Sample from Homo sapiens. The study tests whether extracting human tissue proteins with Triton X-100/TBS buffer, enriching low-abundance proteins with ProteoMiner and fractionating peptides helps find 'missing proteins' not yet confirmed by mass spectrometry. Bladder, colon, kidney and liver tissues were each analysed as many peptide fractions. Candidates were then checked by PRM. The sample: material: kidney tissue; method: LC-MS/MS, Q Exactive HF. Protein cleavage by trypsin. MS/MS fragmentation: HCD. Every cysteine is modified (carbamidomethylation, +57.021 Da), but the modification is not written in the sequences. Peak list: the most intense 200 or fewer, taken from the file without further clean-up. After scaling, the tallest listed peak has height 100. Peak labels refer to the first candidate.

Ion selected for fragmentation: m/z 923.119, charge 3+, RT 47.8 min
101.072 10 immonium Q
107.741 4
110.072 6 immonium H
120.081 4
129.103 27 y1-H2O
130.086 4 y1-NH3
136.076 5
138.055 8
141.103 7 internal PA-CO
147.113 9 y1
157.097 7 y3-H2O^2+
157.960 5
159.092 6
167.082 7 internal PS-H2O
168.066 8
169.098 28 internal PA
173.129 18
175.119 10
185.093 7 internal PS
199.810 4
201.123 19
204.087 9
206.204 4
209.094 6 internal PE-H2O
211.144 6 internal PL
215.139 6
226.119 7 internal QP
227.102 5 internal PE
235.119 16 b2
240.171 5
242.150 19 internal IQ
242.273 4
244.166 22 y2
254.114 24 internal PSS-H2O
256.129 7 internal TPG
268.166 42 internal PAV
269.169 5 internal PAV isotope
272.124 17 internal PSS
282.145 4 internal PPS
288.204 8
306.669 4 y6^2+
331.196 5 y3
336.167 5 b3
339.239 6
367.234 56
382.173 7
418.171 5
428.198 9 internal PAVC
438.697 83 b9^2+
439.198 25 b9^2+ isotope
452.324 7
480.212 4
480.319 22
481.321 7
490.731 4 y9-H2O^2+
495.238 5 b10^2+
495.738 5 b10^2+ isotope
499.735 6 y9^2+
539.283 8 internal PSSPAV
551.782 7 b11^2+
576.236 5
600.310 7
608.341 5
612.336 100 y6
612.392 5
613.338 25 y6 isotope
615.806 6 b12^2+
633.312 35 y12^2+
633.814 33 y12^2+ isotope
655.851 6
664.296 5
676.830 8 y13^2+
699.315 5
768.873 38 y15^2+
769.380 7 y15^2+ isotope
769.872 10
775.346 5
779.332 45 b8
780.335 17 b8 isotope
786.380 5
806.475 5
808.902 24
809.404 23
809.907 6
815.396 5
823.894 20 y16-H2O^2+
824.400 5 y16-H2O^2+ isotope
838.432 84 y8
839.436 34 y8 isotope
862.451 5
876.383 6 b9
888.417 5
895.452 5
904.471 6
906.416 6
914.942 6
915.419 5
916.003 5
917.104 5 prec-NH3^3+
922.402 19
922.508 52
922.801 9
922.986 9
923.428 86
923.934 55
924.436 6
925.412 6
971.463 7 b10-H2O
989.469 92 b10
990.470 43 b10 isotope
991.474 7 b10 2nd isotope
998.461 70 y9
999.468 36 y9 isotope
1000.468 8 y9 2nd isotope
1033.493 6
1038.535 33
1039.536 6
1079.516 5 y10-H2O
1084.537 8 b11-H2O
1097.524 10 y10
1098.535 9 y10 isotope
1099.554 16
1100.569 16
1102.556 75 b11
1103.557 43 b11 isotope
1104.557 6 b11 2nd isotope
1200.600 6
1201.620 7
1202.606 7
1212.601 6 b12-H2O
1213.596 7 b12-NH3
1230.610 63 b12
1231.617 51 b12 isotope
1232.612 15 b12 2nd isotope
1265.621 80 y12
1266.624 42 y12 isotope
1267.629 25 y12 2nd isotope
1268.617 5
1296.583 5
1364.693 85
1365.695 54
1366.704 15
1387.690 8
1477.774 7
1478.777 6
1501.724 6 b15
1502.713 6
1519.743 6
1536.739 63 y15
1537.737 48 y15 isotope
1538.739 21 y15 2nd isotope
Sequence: HPTPGSSDPLIQPSSPAVCPEPPSSPK selected as M+1 - 90%
PTMs: only the fixed ones | Elemental formula: C120H188N32O41S | Protein's organism: Homo sapiens | Residues whose order the peaks leave open: H1-P2, P4-D8, P13-S14, P16-A17, P20-E21, P22-S24